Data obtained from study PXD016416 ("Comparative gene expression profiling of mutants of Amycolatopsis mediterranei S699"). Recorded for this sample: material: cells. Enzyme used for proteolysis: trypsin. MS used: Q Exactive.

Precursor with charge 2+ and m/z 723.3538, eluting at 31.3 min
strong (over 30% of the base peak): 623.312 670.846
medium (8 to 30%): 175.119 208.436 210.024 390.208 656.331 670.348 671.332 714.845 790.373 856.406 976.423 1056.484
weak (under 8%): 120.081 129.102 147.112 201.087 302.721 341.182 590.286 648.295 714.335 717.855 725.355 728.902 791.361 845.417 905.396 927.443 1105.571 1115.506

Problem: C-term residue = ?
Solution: Arginine (R).

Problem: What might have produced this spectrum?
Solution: AELRADAEAESQR, probability 0.99

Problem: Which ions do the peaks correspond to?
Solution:
y1	175.12
b2	201.09
y3	390.21
y5	590.29
y11(2+)	623.31
b6	656.33
precursor-H2O(2+)	714.34
precursor-NH3(2+)	714.85
y7	790.37
b8	856.41
y8	905.40
b9	927.44
y9	976.42
b10	1056.48
y10-NH3	1115.51

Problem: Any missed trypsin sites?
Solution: 1, C-terminal to R4.